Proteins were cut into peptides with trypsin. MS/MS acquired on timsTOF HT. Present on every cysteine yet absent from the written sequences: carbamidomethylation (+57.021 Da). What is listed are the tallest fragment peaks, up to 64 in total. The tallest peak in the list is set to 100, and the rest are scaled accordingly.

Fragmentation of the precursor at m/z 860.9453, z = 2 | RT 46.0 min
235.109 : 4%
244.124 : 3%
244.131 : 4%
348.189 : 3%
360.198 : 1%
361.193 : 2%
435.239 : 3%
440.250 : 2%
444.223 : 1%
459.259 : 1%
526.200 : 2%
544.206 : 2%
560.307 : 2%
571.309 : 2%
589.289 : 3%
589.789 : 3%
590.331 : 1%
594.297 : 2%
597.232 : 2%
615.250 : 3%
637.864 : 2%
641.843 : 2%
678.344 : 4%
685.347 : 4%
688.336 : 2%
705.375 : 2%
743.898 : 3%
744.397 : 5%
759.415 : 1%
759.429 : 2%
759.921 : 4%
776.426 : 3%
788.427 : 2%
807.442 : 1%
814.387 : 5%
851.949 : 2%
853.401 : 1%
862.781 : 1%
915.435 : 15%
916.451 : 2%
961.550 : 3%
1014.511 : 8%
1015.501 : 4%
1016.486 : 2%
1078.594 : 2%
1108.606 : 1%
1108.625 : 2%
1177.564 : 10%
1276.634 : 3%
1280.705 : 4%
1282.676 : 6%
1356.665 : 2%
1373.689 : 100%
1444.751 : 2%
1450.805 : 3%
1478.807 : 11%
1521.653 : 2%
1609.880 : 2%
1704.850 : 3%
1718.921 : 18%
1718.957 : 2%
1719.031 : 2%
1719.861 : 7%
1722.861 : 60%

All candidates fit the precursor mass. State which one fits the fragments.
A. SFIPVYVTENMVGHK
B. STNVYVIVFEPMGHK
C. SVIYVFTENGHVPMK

Chosen: A (SFIPVYVTENMVGHK). Matches (b and y ions) = 12 for A, 0 for B and 0 for C.

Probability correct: 0.99
Annotated peaks:
571.309	y5
685.347	y6
814.387	y7
915.435	y8
1014.511	y9
1177.564	y10
589.289	y10++
1276.634	y11
1373.689	y12
743.898	y13++
235.109	b2
348.189	b3
1356.665	y12-NH3
678.344	y12-H2O++
788.427	b7-H2O
851.949	prec-H2O++
459.259	PVYV internal
560.307	PVYVT internal
589.789	y10++ M+1